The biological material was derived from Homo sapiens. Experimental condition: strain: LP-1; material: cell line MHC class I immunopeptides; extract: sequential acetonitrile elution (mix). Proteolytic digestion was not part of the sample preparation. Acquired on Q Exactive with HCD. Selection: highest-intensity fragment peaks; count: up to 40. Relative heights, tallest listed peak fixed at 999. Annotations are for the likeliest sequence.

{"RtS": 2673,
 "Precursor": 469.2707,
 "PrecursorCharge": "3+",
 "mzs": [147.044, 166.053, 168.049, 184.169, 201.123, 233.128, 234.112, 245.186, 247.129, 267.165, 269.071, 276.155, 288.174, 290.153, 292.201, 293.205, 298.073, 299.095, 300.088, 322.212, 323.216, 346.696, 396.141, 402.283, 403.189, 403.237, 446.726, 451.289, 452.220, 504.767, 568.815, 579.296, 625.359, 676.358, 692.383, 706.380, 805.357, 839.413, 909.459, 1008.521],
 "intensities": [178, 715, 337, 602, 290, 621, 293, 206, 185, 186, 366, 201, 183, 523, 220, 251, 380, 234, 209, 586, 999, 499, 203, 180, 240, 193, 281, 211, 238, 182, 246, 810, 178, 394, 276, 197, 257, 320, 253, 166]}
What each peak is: 909.459 -> y7+ | 568.815 -> y9++ | 267.165 -> y4++ | 504.767 -> y8++ | 402.283 -> y3+ | 625.359 -> y10++ | 1008.521 -> y8+
Assignment: GVIKVFNDMKVR
P(correct): 90%
PTMs: none
Formula: C63H108N18O16S
Calculated mass: 1404.7911 Da
Mass error: -0.6 ppm
Backbone bonds with an ion: 6 of 11
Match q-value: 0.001
Source protein: Cofilin-1 (CFL1, P23528)
Species: Homo sapiens
Neutral mass: 1404.790 Da